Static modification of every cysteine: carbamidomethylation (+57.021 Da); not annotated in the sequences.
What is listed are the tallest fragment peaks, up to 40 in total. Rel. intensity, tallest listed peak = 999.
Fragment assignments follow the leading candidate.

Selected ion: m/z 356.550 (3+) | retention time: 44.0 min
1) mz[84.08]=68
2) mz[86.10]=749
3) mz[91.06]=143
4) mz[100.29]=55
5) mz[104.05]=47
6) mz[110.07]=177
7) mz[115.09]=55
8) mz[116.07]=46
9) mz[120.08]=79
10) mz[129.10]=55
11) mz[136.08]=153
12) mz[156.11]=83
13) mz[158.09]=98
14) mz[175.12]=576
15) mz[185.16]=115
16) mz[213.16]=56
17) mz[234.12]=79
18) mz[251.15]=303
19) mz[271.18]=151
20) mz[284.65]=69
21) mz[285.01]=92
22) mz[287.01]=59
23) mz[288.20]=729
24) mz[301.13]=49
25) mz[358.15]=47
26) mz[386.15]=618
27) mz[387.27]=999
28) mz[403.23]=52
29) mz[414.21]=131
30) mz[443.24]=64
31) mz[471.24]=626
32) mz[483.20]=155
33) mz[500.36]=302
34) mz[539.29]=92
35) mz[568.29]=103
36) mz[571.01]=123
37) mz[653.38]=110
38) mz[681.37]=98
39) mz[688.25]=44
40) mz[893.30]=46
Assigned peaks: 175.12 = y1 | 288.20 = y2 | 387.27 = y3 | 500.36 = y4 | 251.15 = b2 | 414.21 = b3 | 471.24 = b4 | 568.29 = b5 | 284.65 = b5(2+) | 681.37 = b6 | 158.09 = y1-NH3 | 271.18 = y2-NH3 | 443.24 = a4 | 653.38 = a6 | 185.16 = internal-LV-CO | 213.16 = internal-LV | 301.13 = internal-HY | 358.15 = internal-HYG | 86.10 = immonium L/I | 110.07 = immonium H | 136.08 = immonium Y
Call: LHYGPLVLR
Match confidence: secure, 99%
Mods: none
Elemental formula: C51H82N14O11
Cleavages seen: 7 of 8
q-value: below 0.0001

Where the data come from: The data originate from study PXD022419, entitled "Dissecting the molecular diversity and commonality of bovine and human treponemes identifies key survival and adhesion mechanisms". Sample details: organism: Treponema phagedenis; material: cell pellet. For digestion, trypsin was used. The instrument in this experiment was Q Exactive.